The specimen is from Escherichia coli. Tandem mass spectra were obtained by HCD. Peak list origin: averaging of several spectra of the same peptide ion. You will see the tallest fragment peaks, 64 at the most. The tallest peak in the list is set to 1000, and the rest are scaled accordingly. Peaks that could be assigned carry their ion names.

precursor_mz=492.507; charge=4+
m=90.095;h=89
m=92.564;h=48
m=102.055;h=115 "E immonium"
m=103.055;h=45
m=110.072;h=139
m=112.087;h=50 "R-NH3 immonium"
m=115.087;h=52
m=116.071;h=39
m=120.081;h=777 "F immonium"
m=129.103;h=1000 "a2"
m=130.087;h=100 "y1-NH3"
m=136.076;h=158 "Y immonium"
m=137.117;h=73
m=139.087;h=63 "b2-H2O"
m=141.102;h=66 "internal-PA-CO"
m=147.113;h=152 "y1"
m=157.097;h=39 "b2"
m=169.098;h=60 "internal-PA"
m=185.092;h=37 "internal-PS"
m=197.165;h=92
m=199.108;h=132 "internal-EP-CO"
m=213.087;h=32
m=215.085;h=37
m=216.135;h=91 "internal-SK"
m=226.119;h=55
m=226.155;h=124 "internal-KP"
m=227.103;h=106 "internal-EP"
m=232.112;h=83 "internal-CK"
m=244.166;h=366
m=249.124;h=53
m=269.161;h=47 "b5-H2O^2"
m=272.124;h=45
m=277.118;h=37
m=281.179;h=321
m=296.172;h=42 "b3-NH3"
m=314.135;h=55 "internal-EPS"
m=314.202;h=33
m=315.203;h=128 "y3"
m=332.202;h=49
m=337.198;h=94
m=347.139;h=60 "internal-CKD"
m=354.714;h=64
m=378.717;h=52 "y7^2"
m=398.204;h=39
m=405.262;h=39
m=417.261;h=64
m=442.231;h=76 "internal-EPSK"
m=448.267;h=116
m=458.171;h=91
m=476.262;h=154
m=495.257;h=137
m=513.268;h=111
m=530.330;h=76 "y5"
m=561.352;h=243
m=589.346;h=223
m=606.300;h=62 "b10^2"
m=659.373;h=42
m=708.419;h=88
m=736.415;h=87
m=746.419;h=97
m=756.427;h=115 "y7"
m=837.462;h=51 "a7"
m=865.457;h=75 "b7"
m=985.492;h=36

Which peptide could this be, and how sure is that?
1. VGRELFYCKDEPSKPAK | fairly confident